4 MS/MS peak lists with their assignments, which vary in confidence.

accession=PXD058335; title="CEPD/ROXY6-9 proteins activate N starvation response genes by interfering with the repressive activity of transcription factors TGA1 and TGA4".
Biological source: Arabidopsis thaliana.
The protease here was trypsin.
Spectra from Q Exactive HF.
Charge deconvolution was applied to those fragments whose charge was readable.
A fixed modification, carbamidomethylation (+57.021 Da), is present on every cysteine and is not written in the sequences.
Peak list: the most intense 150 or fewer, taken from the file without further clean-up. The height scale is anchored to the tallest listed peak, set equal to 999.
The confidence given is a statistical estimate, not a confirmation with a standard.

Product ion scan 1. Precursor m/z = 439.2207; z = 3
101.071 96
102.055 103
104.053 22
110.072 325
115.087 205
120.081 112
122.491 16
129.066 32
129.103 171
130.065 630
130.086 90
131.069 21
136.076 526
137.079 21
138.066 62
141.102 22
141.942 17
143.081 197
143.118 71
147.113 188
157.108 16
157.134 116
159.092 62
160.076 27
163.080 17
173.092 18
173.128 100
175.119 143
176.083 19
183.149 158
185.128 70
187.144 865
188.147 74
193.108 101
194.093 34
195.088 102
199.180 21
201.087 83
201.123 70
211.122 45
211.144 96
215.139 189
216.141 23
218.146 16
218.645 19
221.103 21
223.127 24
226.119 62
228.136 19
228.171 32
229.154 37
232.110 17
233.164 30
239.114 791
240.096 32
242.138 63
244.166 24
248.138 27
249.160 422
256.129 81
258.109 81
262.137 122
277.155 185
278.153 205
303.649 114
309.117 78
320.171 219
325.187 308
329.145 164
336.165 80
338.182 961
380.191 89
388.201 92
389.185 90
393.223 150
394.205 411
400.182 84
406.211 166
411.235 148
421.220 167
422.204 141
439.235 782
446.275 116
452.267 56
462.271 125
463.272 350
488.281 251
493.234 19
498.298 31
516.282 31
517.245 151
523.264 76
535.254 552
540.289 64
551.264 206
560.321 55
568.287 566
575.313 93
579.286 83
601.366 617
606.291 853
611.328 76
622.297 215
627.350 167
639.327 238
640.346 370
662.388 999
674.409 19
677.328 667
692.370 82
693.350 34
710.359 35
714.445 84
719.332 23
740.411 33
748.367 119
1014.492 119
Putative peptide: PLNWGAAAEQMK
Chance of being right: 0.99
Other contenders: n/a
Bond coverage: 9 of 11 | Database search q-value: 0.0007 | Protein: Phenylalanine ammonia-lyase 1 (PAL1, P35510) | Order taken from the database: P1-L2, W4-G5
What each peak is:
| m/z | ion |
|---|---|
| 606.291 | y5 |
| 677.328 | y6 |
| 568.287 | b5 |
| 535.254 | y4 |
| 325.187 | b3 |
| 639.327 | b6 |
| 622.297 | b6-NH3 |
| 551.264 | b5-NH3 |
| 278.153 | y2 |
| 147.113 | y1 |
| 129.103 | y1-H2O |
| 406.211 | y3 |
| 329.145 | internal-AEQ |
| 183.149 | a2 |
| 517.245 | y4-H2O |
| 748.367 | y7 |
| 303.649 | y5²⁺ |
| 102.055 | imm(E) |
| 101.071 | imm(Q) |
| 211.144 | b2 |
| 388.201 | y3-H2O |
| 130.086 | y1-NH3 |
| 389.185 | y3-NH3 |
| 400.182 | internal-AAEQ |
| 611.328 | a6 |
| 540.289 | a5 |
| 159.092 | imm(W) |
| 710.359 | b7 |
| 104.053 | imm(M) |

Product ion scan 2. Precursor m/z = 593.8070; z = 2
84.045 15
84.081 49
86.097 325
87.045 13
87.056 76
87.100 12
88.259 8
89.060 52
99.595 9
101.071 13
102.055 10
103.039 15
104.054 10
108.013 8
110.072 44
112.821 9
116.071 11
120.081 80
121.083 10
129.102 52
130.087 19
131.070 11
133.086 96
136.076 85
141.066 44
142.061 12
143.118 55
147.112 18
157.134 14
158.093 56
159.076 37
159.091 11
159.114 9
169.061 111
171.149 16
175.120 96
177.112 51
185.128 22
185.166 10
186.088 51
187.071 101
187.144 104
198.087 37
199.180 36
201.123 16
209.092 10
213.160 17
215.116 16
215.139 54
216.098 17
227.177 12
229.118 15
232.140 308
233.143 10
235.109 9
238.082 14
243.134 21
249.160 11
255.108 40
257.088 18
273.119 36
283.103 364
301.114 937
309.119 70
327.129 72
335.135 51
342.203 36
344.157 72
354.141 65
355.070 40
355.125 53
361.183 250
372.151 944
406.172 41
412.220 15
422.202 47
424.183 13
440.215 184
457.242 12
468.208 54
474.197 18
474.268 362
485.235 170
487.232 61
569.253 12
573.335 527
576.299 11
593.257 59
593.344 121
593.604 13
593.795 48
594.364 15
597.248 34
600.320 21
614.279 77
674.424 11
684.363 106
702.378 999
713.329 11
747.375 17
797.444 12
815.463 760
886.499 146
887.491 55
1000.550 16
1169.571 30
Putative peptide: (fo)-GTNALEVLEGR
Chance of being right: 0.75
Other contenders: GT(fo)NALEVLEGR - 0.15
Positional isomers that this scan does not fully resolve.
What each peak is under the best match:
| m/z | ion |
|---|---|
| 702.378 | y6 |
| 372.151 | b4 |
| 301.114 | b3 |
| 815.463 | y7 |
| 573.335 | y5 |
| 283.103 | b3-H2O |
| 474.268 | y4 |
| 86.097 | imm(L/I) |
| 232.140 | y2 |
| 361.183 | y3 |
| 485.235 | b5 |
| 886.499 | y8 |
| 169.061 | b2-H2O |
| 684.363 | y6-H2O |
| 187.071 | b2 |
| 175.120 | y1 |
| 614.279 | b6 |
| 87.056 | imm(N) |
| 344.157 | y3-NH3 |
| 354.141 | b4-H2O |
| 158.093 | y1-NH3 |
| 215.139 | internal-LE-CO |
| 468.208 | b5-NH3 |
| 355.125 | b4-NH3 |
| 186.088 | internal-NA |
| 159.076 | a2 |
| 198.087 | internal-TN-H2O |
| 342.203 | internal-LEV |
| 273.119 | a3 |
| 597.248 | b6-NH3 |
| 185.128 | internal-AL |
| 243.134 | internal-LE |
| 213.160 | internal-VL |
| 216.098 | internal-TN |
| 215.116 | y2-NH3 |
| 201.123 | internal-EV-CO |
| 1000.550 | y9 |
| 229.118 | internal-EV |
| 84.045 | imm(E-H2O) |
| 157.134 | internal-AL-CO |
| 87.100 | imm(L/I) M+1 |
| 457.242 | y4-NH3 |
| 185.166 | internal-VL-CO |
| 233.143 | y2 M+1 |
| 102.055 | imm(E) |

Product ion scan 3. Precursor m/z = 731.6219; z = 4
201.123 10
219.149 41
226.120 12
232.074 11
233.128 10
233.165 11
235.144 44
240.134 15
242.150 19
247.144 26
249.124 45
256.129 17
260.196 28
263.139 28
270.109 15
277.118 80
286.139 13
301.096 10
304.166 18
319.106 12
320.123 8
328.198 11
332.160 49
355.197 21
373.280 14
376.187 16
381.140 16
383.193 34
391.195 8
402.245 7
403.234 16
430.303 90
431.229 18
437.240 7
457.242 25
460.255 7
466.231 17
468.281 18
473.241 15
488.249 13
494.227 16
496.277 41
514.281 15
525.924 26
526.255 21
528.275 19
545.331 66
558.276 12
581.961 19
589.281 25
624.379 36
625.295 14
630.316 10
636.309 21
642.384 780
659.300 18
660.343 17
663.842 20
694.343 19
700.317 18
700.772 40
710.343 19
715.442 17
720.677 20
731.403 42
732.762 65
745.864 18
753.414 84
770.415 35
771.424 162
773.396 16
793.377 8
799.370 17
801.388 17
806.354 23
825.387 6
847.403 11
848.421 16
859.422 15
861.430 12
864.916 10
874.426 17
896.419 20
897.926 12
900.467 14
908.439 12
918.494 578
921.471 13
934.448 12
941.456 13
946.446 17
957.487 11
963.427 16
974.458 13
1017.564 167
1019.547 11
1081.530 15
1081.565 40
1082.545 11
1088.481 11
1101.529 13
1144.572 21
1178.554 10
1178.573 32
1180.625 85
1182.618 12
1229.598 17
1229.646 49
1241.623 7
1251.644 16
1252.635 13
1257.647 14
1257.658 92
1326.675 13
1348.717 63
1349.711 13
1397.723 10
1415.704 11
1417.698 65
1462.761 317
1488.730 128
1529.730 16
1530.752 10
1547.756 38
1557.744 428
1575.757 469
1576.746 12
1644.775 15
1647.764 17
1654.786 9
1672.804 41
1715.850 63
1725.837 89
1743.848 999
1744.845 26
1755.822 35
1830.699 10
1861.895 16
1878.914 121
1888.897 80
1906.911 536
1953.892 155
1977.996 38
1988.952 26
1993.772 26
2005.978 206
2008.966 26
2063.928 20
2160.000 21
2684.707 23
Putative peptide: KQAEANKPYGGICASPAYVFEPN(deam)GLLK
Chance of being right: 0.99
Other contenders: n/a
Bond coverage: 19 of 26 | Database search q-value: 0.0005 | Order taken from the database: K1-A3, N6-K7, P8-G11, L26-K27
What each peak is:
| m/z | ion |
|---|---|
| 1743.848 | b17 |
| 642.384 | y6 |
| 918.494 | y8 |
| 1906.911 | b18 |
| 1575.757 | b15 |
| 1557.744 | b15-H2O |
| 2005.978 | b19 |
| 1017.564 | y9 |
| 771.424 | y7 |
| 1488.730 | b14 |
| 1878.914 | a18 |
| 1257.658 | b12 |
| 430.303 | y4 |
| 1725.837 | b17-H2O |
| 1180.625 | y10 |
| 753.414 | y7-H2O |
| 1888.897 | b18-H2O |
| 277.118 | internal-FE |
| 545.331 | y5 |
| 1417.698 | b13 |
| 1715.850 | a17 |
| 1348.717 | y12 |
| 332.160 | internal-PAY |
| 249.124 | internal-FE-CO |
| 235.144 | internal-YV-CO |
| 219.149 | internal-VF-CO |
| 1672.804 | b16 |
| 496.277 | internal-PN(deam)GLL |
| 1977.996 | a19 |
| 1547.756 | a15 |
| 770.415 | b7 |
| 383.193 | internal-PN(deam)GL |
| 263.139 | internal-YV |
| 260.196 | y2 |
| 1988.952 | b19-NH3 |
| 1744.845 | b17 M+1 |
| 525.924 | b15³⁺ |
| 247.144 | internal-VF |
| 457.242 | b4 |
| 1144.572 | b11 |
| 526.255 | b15³⁺ M+1 |
| 636.309 | b18³⁺ |
| 581.961 | b17³⁺ |
| 528.275 | b5 |
| 431.229 | internal-PAYV |
| 256.129 | b5-NH3²⁺ |
| 376.187 | internal-VFE |
| 270.109 | internal-PN(deam)G |
| 240.134 | b2-NH3 |
| 473.241 | internal-VFEP |
| 625.295 | b6-NH3 |
| 373.280 | y3 |
| 286.139 | internal-N(deam)GL |
| 488.249 | internal-PYGGI |
| 1349.711 | y12 M+1 |
| 319.106 | internal-CAS |
| 558.276 | b16³⁺ |
| 328.198 | b3 |
| 232.074 | internal-CA |
| 301.096 | internal-CAS-H2O |
| 1654.786 | b16-H2O |
| 391.195 | internal-YGGI |

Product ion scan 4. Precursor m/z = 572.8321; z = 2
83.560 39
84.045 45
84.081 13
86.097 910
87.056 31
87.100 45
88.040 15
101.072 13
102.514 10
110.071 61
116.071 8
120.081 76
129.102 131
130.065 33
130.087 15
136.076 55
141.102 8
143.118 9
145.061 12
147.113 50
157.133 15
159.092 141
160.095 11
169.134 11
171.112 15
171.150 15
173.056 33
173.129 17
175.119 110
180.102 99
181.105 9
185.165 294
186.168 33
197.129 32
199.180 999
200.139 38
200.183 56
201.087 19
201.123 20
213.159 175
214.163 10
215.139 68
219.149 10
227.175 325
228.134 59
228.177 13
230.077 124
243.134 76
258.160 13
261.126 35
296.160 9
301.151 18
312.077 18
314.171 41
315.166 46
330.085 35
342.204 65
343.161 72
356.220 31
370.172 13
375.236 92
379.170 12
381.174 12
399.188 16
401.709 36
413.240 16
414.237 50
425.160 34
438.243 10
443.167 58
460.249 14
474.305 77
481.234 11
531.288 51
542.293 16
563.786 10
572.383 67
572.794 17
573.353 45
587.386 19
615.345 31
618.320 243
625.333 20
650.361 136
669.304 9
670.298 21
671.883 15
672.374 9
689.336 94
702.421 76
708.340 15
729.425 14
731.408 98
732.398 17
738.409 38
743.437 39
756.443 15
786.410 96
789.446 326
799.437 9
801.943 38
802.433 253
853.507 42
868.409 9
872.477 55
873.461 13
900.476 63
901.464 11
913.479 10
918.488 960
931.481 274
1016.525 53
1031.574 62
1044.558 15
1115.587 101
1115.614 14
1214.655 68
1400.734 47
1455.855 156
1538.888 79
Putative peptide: LIESS(fo)IVSIR
Chance of being right: 0.85
Other contenders: n/a
Bond coverage: 8 of 9 | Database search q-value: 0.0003 | Order taken from the database: S8-I9
What each peak is:
| m/z | ion |
|---|---|
| 199.180 | a2 |
| 918.488 | y8 |
| 86.097 | imm(L/I) |
| 789.446 | y7 |
| 227.175 | b2 |
| 185.165 | internal-IV-CO |
| 213.159 | internal-IV |
| 175.119 | y1 |
| 375.236 | y3 |
| 474.305 | y4 |
| 243.134 | internal-IE |
| 702.421 | y6 |
| 215.139 | internal-IE-CO |
| 900.476 | y8-H2O |
| 1031.574 | y9 |
| 200.183 | a2 M+1 |
| 87.100 | imm(L/I) M+1 |
| 84.045 | imm(E-H2O) |
| 186.168 | internal-IV-CO M+1 |
| 356.220 | b3 |
| 201.123 | internal-SI |
| 587.386 | y5 |
| 173.129 | internal-SI-CO |
| 228.177 | b2 M+1 |
| 901.464 | y8-NH3 |
| 214.163 | internal-IV M+1 |